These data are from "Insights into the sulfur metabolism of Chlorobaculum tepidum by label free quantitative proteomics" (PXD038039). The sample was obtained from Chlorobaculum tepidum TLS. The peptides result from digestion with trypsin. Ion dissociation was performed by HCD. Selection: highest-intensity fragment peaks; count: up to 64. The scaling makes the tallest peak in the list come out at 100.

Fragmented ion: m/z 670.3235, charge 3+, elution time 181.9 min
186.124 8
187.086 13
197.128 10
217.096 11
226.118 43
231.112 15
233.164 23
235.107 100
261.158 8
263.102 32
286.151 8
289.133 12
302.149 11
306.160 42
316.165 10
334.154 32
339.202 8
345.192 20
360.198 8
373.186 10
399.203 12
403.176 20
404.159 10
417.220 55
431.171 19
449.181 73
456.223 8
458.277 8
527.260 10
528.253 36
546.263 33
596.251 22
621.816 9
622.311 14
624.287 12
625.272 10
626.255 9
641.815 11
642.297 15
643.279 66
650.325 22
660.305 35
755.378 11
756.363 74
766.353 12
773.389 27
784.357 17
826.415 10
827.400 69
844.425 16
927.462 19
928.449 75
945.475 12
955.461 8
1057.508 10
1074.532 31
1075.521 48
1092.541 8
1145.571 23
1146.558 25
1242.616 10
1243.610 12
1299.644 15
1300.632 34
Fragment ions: -
Ranking: no peptide assigned
Neutral mass: 2007.949 Da